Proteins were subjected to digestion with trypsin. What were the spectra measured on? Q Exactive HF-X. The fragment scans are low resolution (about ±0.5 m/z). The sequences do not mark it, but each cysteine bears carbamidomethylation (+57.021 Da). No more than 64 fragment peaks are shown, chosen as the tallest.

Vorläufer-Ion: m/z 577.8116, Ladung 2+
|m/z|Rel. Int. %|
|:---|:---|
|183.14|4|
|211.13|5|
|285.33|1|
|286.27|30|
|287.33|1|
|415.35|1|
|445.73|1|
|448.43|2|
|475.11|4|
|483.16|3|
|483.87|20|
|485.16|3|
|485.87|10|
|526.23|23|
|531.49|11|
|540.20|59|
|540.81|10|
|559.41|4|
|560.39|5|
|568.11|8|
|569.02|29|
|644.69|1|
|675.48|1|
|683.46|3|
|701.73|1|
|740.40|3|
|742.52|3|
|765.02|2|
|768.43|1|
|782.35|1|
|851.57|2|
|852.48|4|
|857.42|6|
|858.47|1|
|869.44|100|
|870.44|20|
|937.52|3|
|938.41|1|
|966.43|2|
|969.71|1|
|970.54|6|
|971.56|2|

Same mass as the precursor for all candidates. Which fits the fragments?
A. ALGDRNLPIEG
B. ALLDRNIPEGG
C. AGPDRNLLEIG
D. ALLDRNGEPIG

D, i.e. ALLDRNGEPIG. Matched b and y ions per candidate: 5 for A, 8 for B, 3 for C and 14 for D.

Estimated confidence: firm, 99%
Fragment annotation: 286.27 = y3 | 483.87 = b9²⁺ | 485.87 = y9²⁺ | 531.49 = b10-H2O²⁺ | 540.20 = b10²⁺ | 569.02 = p-H2O²⁺ | 683.46 = b6 | 740.40 = b7 | 742.52 = y7 | 852.48 = b8-NH3 | 857.42 = y8 | 858.47 = y8 iso1 | 869.44 = b8 | 870.44 = b8 iso1 | 970.54 = y9 | 971.56 = y9 iso1